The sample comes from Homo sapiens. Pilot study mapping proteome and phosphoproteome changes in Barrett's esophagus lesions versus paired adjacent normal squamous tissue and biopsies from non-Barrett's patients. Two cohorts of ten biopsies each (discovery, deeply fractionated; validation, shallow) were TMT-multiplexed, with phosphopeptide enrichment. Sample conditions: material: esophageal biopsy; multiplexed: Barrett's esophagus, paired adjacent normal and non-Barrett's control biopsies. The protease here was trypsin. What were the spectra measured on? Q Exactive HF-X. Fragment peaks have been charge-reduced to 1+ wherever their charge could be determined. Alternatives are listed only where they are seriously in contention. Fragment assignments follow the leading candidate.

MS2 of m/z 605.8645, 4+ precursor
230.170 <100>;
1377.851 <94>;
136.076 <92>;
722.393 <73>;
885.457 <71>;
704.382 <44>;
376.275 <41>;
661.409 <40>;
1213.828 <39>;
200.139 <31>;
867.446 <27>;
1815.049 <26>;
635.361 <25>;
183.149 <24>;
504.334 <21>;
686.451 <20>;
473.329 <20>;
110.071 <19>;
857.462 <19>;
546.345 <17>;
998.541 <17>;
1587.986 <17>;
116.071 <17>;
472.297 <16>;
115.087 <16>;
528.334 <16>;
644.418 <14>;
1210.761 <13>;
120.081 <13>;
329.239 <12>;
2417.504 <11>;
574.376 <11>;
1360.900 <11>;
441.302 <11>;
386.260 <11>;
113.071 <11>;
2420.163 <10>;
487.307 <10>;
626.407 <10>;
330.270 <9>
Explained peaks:
376.275: y1 +K[+229.1629]
504.334: y2 +Q
329.239: b1 +[+229.1629]-V
644.418: b4 +ITT
1213.828: b7 +VLK[+229.1629]
1360.900: b8 +F
487.307: y2-17
626.407: b4-18
120.081: imm. F
230.170: whole tag
Candidate: [+229.1629]-VITTVLK[+229.1629]FPDDQTQK[+229.1629]
Match probability: 0.90
Modifications: a TMT 6/10/11-plex tag on the N-terminus, a TMT 6/10/11-plex tag on K7 and a TMT 6/10/11-plex tag on K15
Formula: C102[13C]12H189N22[15N]3O31
Monoisotopic mass: 2419.4295 Da
Error: -0.2 ppm
Matched intensity: 25%
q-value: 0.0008
Residues whose order the peaks leave open: I2-T4, V5-K7, P9-T13